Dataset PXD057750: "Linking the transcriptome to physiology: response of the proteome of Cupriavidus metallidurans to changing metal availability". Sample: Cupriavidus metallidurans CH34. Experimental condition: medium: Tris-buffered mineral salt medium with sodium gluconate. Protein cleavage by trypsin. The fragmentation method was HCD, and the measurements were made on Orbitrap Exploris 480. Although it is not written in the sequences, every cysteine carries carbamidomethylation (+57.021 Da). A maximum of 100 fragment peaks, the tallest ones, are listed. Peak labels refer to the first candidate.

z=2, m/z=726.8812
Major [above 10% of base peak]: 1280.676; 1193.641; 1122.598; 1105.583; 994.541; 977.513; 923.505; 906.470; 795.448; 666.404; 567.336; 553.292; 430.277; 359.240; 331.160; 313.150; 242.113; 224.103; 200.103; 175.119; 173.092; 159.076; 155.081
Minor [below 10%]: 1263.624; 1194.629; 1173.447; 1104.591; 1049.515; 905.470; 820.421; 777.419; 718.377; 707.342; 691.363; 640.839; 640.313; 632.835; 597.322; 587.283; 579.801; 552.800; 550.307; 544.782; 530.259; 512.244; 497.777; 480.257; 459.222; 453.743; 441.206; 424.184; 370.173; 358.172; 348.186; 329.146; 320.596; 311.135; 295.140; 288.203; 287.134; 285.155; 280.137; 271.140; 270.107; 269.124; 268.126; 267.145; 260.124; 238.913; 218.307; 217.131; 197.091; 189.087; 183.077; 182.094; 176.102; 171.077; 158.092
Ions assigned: 155.081 b2-18, 158.092 y1-17, 159.076 internal-SA, 171.077 internal-TS-18, 173.092 b2, 175.119 y1, 189.087 internal-TS, 200.103 internal-AQ, 242.113 b3-18, 260.124 b3, 269.124 internal-SAQ-18, 271.140 internal-AQA, 287.134 internal-SAQ, 288.203 y2, 311.135 internal-AQE-18, 313.150 b4-18, 329.146 internal-AQE, 331.160 b4, 358.172 internal-SAQA, 359.240 y3, 430.277 y4, 441.206 b5-18, 453.743 y8-17^2, 459.222 b5, 497.777 y9^2, 512.244 b10^2, 530.259 b6, 550.307 y5-17, 552.800 y10-18^2, 553.292 y10-17^2, 567.336 y5, 597.322 y11^2, 640.839 y12^2, 666.404 y6, 691.363 y13^2, 795.448 y7, 906.470 y8-17, 923.505 y8, 977.513 y9-17, 994.541 y9, 1104.591 y10-18, 1105.583 y10-17, 1122.598 y10, 1193.641 y11, 1280.676 y12
Leading candidate: ATSAQAQEVHAALR
Match confidence: 99%
Modifications: none
Calculated monoisotopic mass: 1451.7481 Da
Bond coverage: 13 of 13
Measured neutral mass: 1451.748 Da